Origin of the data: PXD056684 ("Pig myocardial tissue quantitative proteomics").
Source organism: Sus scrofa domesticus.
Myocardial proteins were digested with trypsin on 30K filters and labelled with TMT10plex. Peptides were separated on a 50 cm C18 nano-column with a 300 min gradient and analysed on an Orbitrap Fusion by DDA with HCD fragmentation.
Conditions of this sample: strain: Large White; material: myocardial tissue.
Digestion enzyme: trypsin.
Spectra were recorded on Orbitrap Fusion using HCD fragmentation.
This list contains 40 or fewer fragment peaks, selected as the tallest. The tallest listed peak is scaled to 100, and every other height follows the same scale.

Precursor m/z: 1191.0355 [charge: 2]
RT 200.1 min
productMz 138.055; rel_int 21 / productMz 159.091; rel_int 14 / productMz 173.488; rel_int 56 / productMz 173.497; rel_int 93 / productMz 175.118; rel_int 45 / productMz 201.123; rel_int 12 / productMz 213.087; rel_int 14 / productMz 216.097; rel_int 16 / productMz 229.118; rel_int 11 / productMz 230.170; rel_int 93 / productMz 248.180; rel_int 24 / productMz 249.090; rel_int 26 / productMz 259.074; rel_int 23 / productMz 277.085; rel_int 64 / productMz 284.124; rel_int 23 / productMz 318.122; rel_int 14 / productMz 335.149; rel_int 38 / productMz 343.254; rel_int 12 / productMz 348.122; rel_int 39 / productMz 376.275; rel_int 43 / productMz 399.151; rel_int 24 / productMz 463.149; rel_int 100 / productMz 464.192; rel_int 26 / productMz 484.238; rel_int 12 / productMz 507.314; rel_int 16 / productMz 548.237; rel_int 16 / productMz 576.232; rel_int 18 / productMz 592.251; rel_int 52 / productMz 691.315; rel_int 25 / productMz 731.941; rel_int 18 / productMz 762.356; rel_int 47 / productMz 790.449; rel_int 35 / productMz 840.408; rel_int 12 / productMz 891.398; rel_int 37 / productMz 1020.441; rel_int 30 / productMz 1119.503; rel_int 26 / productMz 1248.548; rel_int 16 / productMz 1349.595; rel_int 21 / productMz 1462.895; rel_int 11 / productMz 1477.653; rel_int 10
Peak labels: y1 = 175.118 | int(LS) = 201.123 | b2-CH4SO = 213.087 | int(SQ) = 216.097 | int(DL) = 229.118 | a2 = 249.090 | b2-H2O = 259.074 | b2 = 277.085 | b3-CH4SO = 284.124 | y2-NH3 = 318.122 | y2 = 335.149 | b3 = 348.122 | b4-CH4SO = 399.151 | b4 = 463.149 | y3 = 464.192 | a5 = 548.237 | b5 = 576.232 | y4 = 592.251 | y5 = 691.315 | y6 = 762.356 | b8-CH4SO = 840.408 | y7 = 891.398 | y8 = 1020.441 | y9 = 1119.503 | y10 = 1248.548 | y11 = 1349.595 | y12 = 1477.653
Suggested sequence: M[Oxidation]EADLSQLQTEVEEAVQEC[Carbamidomethyl]R (very high, 99%)
Modified residues: oxidation on M1 and carbamidomethylation on C19
Theoretical neutral mass: 2380.0523 Da
Intensity explained: 64%
Backbone bonds with an ion: 16 of 19
Order taken from the database: M1-E2, S6-L8